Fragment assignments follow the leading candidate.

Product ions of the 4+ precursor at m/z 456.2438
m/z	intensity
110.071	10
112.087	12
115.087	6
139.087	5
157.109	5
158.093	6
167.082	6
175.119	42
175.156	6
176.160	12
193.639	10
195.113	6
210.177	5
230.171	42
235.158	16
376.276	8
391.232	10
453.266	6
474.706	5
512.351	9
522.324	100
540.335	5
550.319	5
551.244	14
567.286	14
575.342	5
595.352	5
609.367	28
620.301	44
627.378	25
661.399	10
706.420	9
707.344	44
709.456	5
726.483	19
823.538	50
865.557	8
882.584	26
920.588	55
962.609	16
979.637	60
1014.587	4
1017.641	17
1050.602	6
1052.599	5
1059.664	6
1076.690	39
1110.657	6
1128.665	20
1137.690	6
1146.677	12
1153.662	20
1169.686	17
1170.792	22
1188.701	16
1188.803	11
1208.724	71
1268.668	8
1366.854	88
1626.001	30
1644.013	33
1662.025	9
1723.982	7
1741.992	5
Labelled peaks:
y1 +R	175.119
y4 +PPK[+229.1629]	726.483
y5 +P	823.538
y6 +P	920.588
y7 +P	1017.641
b1^2 +[+229.1629]-R	193.639
b2 +T[+79.9663]	567.286
y1-H2O	157.109
y1-NH3	158.093
y4-NH3	709.456
b2-H3PO4^2	235.158
b4-H3PO4	707.344
immonium R-NH3	112.087
whole tag	230.171
Potential peptides:
1) [+229.1629]-RT[+79.9663]AS[+79.9663]PPPPPK[+229.1629]R: confident
Mods: a TMT 6/10/11-plex tag on the N-terminus, phosphorylation on T2, phosphorylation on S4 and a TMT 6/10/11-plex tag on K10
Monoisotopic mass: 1820.9469 Da
Bond coverage: 7 of 10
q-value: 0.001
Organism: Homo sapiens
Order taken from the database: A3-S4, P8-K10

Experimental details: Species: Homo sapiens. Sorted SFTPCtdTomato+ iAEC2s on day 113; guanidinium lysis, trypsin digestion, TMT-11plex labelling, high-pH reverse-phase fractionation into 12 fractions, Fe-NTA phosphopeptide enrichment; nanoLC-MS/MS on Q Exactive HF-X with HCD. The sample: strain: SPC2 induced pluripotent stem cell line; material: iPSC-derived alveolar epithelial type 2 cells; time: day 113 of differentiation; medium: CK+DCI medium, 3D Matrigel alveolospheres. Digestion of the proteins employed trypsin. Instrument: Q Exactive HF-X. Fragments with a clear isotope pattern were recalculated as singly charged ions.